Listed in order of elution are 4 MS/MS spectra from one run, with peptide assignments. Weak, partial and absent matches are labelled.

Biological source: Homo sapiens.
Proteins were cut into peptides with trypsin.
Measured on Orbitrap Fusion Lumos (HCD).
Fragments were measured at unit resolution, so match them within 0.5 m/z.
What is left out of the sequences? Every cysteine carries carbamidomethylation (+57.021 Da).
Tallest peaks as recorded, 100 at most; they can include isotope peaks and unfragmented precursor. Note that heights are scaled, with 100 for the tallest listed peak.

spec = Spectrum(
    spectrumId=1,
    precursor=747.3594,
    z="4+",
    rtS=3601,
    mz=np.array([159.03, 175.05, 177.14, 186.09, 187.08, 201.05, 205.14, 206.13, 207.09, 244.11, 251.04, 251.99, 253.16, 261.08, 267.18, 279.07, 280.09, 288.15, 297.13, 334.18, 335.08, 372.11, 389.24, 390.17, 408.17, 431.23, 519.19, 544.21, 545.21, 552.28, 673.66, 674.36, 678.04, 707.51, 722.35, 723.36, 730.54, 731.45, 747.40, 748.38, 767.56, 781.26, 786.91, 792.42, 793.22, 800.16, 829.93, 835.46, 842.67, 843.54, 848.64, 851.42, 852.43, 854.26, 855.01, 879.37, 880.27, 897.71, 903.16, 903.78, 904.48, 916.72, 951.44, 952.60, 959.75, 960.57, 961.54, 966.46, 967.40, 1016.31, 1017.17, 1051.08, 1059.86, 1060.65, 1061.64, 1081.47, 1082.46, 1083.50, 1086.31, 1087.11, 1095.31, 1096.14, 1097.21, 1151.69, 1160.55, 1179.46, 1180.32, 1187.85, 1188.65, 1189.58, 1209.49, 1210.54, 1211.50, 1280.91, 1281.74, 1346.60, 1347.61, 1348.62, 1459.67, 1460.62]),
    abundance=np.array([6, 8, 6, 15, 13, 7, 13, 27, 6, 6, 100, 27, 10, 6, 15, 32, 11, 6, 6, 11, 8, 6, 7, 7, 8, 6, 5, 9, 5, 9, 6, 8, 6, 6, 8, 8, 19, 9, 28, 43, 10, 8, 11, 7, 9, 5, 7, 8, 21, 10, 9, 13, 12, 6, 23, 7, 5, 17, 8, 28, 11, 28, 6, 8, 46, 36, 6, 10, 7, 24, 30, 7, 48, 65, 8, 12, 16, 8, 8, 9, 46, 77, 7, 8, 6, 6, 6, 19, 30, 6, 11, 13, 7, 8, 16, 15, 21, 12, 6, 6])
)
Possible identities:
  MFFGEGQ[+0.9840]ASLSFSHLHKDDEGLYTLR (0.55)
  MFFGEGQASLSFSHLHKDDEGLYTLR as its M+1 isotope (0.20)
Marked peaks, taking the likeliest candidate: 175.05 is y1, 251.04 is a2, 261.08 is b2-H2O, 279.07 is b2, 288.15 is y2, 389.24 is y3, 408.17 is b3-H2O, 552.28 is y4, 722.35 is y6, 730.54 is y12++ or y19+++, 781.26 is b7-NH3, 842.67 is y14++, 851.42 is y7, 903.78 is y24+++, 959.75 is y16++, 966.46 is y8, 967.40 is y8 13C, 1016.31 is y17++, 1059.86 is y18++, 1081.47 is y9, 1095.31 is y19++, 1209.49 is y10, 1346.60 is y11, 1459.67 is y12, 1460.62 is y12 13C

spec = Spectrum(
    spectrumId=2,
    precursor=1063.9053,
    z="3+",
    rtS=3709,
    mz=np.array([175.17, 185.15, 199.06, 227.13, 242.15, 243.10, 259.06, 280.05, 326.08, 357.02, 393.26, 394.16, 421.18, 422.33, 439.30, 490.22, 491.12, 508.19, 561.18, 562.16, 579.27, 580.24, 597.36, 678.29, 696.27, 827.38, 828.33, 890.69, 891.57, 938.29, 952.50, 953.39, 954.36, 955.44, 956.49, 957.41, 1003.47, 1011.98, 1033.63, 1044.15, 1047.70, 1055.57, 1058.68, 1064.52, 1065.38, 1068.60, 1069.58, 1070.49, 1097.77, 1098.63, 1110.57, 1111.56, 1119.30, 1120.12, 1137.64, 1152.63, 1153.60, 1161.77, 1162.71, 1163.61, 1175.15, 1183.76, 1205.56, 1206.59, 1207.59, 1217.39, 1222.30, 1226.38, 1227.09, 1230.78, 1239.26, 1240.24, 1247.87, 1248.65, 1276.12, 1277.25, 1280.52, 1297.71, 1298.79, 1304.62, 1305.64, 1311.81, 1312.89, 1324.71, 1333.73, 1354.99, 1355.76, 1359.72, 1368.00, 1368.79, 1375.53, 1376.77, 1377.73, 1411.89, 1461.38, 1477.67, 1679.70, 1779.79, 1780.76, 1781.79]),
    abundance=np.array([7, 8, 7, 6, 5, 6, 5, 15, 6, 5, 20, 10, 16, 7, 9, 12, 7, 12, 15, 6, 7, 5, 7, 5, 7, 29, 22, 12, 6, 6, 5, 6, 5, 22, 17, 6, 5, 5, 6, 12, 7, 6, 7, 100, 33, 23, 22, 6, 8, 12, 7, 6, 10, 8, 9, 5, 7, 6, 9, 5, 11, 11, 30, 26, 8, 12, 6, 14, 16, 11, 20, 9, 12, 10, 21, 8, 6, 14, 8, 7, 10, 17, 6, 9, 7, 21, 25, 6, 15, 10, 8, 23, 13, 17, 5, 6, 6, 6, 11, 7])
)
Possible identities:
  EPVISAVEQTAQRTTTTAVHIQ[+0.9840]PAQEQVR (0.40)
  EPVISAVEQTAQRTTTTAVHIQPAQEQ[+0.9840]VR (0.30)
  EPVISAVEQTAQRTTTTAVHIQPAQ[+0.9840]EQVR (0.15)
Marked peaks, taking the likeliest candidate: 175.17 is y1, 199.06 is a2, 227.13 is b2, 326.08 is b3, 439.30 is b4, 579.27 is b6-H2O, 597.36 is b6, 678.29 is b7-H2O, 827.38 is y7, 953.39 is b9, 956.49 is y8, 957.41 is y8 13C, 1068.60 is y19++, 1069.58 is y9, 1070.49 is y9 13C, 1119.30 is y20++, 1206.59 is y10, 1207.59 is y10 13C, 1230.78 is b23++, 1247.87 is y22++, 1305.64 is y11, 1359.72 is y12-NH3, 1376.77 is y12, 1377.73 is y12 13C, 1477.67 is y13

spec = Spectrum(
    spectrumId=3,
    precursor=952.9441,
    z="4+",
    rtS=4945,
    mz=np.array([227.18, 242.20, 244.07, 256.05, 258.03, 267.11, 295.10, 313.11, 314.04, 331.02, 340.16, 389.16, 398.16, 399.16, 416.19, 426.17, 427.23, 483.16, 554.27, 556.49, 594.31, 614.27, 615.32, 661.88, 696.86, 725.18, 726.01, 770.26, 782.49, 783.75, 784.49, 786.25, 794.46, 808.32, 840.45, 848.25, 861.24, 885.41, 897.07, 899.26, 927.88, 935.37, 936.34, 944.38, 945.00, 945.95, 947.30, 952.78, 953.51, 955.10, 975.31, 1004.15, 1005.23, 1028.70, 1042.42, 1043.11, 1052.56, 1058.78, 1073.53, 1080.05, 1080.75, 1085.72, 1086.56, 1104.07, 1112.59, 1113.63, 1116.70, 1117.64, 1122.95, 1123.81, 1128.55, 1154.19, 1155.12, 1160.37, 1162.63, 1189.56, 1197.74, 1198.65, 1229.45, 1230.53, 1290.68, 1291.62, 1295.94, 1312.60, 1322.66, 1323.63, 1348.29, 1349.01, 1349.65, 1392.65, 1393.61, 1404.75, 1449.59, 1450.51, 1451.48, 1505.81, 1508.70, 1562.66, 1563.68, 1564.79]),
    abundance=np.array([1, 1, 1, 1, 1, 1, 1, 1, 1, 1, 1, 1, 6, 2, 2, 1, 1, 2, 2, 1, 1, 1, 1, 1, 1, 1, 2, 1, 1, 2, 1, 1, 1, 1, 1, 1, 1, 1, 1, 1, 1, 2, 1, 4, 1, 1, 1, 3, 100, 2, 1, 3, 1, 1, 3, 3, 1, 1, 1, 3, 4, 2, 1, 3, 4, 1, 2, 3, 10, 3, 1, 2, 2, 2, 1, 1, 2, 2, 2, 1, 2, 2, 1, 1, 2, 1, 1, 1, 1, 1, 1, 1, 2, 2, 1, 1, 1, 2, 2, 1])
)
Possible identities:
  EGSGIGAIDSNLDWSHNFTNMLGYTD[-18.0106]HQFTELTR (0.35)
  EGSGIGAIDSNLDWSHNFTNMLGYTDHQFT[-18.0106]ELTR (0.20)
  EGSGIGAIDSNLDWSHNFTNMLGYTDHQFTE[-18.0106]LTR (0.15)
  EGSGIGAIDSNLDWSHNFTNMLGYTDHQFTELT[-18.0106]R (0.10)
Marked peaks, taking the likeliest candidate: 256.05 is b3-H2O, 313.11 is b4-H2O, 331.02 is b4, 389.16 is y3, 426.17 is b5-H2O, 483.16 is b6-H2O, 554.27 is b7-H2O, 955.10 is y16++, 1028.70 is y17++, 1042.42 is y26+++, 1085.72 is y18++, 1122.95 is y29+++, 1128.55 is y9, 1154.19 is y19++, 1197.74 is y20++, 1348.29 is y22++, 1392.65 is y11, 1393.61 is y11 13C, 1404.75 is y23++, 1449.59 is y12, 1450.51 is y12 13C

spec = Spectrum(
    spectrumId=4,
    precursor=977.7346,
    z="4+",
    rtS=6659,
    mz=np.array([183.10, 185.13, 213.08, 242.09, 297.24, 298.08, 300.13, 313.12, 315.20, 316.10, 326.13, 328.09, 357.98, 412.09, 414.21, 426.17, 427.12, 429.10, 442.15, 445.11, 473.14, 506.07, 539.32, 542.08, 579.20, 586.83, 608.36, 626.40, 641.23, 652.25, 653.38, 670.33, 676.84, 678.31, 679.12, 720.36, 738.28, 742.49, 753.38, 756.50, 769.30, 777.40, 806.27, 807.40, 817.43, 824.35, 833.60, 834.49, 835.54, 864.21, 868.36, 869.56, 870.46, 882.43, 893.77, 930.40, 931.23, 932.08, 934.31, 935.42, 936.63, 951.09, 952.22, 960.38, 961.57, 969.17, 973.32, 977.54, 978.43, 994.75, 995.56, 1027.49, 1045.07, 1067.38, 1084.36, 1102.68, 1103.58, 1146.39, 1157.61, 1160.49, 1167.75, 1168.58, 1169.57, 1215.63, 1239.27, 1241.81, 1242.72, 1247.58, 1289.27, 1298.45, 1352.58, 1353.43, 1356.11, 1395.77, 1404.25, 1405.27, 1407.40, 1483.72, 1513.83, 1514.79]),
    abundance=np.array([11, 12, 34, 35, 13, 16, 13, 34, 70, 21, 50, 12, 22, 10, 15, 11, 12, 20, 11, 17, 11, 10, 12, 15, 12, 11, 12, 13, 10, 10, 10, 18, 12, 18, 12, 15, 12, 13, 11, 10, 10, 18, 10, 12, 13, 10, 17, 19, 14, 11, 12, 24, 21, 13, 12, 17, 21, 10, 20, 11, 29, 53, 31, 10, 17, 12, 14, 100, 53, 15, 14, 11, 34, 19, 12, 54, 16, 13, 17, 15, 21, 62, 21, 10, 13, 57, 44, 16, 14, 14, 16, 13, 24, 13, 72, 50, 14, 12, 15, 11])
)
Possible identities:
  LQAIEDLVSMPDIFMDTSYAIAMHFHLSTSQVPAK as its M+1 isotope (0.75)
Marked peaks: 242.09 is b2, 297.24 is y3-H2O, 313.12 is b3, 315.20 is y3, 414.21 is y4, 426.17 is b4, 652.25 is b6-H2O, 670.33 is b6, 777.40 is y14++, 817.43 is y8, 869.56 is y16++, 882.43 is b8, 930.40 is y9, 936.63 is y25+++, 951.09 is y17++, 960.38 is b17++, 994.75 is y18++, 1045.07 is y19++, 1067.38 is y10, 1102.68 is y20++, 1241.81 is y22++, 1298.45 is y23++, 1356.11 is y24++, 1404.25 is y25++